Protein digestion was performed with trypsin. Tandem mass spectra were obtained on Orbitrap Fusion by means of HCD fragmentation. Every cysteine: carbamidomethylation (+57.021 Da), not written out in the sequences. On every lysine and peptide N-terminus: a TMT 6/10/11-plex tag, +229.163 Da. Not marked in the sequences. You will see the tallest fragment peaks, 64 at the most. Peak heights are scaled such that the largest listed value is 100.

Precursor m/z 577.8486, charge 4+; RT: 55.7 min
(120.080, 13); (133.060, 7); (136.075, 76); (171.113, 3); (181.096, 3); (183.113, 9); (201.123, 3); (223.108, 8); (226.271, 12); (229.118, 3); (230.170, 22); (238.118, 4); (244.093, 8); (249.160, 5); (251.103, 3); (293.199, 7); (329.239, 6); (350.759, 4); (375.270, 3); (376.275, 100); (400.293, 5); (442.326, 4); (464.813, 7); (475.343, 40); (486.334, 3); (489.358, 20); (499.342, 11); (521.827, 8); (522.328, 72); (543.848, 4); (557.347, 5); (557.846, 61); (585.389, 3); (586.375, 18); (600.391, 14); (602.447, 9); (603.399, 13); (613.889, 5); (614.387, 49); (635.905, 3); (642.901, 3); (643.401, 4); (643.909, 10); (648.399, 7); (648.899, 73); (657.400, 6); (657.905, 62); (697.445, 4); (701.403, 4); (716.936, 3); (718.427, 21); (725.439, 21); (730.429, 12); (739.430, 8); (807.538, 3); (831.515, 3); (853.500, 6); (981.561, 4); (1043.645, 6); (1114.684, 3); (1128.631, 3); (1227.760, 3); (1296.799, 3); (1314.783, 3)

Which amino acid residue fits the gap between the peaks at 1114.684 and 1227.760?
The gap amounts to 113.076; the matching residue is leucine or isoleucine (L/I) at residue mass 113.084.

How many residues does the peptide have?
Peptide length = 14 residues.

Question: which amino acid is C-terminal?
Residue: lysine (K).

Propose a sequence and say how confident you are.
LKVEDALSYLDQVK (99%)

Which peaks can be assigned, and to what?
m/z 376.275: y1
m/z 136.075: imm(Y)
m/z 648.899: b8-H2O++
m/z 522.328: b5++
m/z 657.905: b8++
m/z 557.846: b6++
m/z 614.387: b7++
m/z 475.343: y2
m/z 230.170: cleaved tag
m/z 718.427: y4
m/z 586.375: y3-NH3
m/z 603.399: y3
m/z 730.429: b9-H2O++
m/z 183.113: internal LS-H2O
m/z 223.108: internal SY-CO
m/z 739.430: b9++
m/z 244.093: internal DQ
m/z 464.813: b4++
m/z 853.500: b11++
m/z 1043.645: b5
m/z 400.293: b3++
m/z 350.759: b2++
m/z 701.403: y4-NH3
m/z 229.118: internal VE
m/z 251.103: internal SY
m/z 585.389: y3-H2O
m/z 1114.684: b6
m/z 831.515: y5
m/z 1227.760: b7
m/z 201.123: internal LS
m/z 1296.799: b8-H2O

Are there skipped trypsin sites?
The number of missed sites is 1: after K2.

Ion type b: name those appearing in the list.
b2, b3, b4, b5, b6, b7, b8, b9 and b11.